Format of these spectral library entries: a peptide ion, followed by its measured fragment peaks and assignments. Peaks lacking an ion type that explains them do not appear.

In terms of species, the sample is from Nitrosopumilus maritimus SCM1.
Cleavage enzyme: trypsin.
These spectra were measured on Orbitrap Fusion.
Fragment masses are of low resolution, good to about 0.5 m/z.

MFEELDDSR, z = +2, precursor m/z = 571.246
120.14,383 <imm(F)>
251.16,899 <a2>
262.18,387 <y2>
279.13,207 <b2>
303.19,62 <y5 2+>
377.23,107 <y3>
408.23,81 <b3>
492.23,192 <y4>
605.34,300 <y5>
606.37,87 <y5 iso1>
716.40,78 <y6-H2O>
734.35,405 <y6>
735.40,152 <y6 iso1>
845.44,129 <y7-H2O>
863.46,999 <y7>
864.37,385 <y7 iso1>
1010.53,250 <y8>
1011.45,191 <y8 iso1>
Confidence: very high, 99%

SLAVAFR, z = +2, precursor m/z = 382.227
86.23,657 <imm(L/I)>
120.23,68 <imm(F)>
158.22,43 <y1-NH3>
173.19,999 <a2>
175.25,158 <y1>
201.22,310 <b2>
272.23,58 <b3>
305.24,97 <y2-NH3>
322.30,41 <y2>
376.26,70 <y3-NH3>
393.32,181 <y3>
394.32,34 <y3 iso1>
492.36,237 <y4>
493.38,57 <y4 iso1>
563.39,779 <y5>
564.38,225 <y5 iso1>
Confidence: very high, 99%

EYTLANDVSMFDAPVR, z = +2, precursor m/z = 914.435
265.22,196 <a2>
371.29,350 <y3>
376.20,450 <b3-H2O>
394.24,227 <b3>
442.36,486 <y4>
443.33,152 <y4 iso1>
489.34,197 <b4-H2O>
502.36,284 <y9-H2O 2+>
511.39,258 <y9 2+>
557.37,214 <y5>
560.39,147 <b5-H2O>
704.44,196 <y6>
835.48,251 <y7>
922.49,867 <y8>
923.54,251 <y8 iso1>
1021.61,423 <y9>
1136.62,361 <y10>
1250.67,999 <y11>
1251.62,357 <y11 iso1>
1321.66,765 <y12>
1322.67,358 <y12 iso1>
1434.78,234 <y13>
1435.76,134 <y13 iso1>
Confidence: very high, 99%

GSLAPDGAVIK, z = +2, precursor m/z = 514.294
129.16,97 <y1-H2O>
147.19,47 <y1>
240.18,632 <b3-H2O>
244.24,85 <y5 2+>
258.21,290 <b3>
301.29,105 <a4>
311.26,42 <b4-H2O>
329.29,114 <b4>
341.21,134 <y3-H2O or y7-H2O 2+>
350.28,277 <y7 2+>
359.30,68 <y3>
412.28,69 <y4-H2O>
487.40,126 <y5>
505.32,95 <precursor-H2O 2+>
602.44,62 <y6>
699.45,999 <y7>
700.42,404 <y7 iso1>
770.48,232 <y8>
Confidence: very high, 99%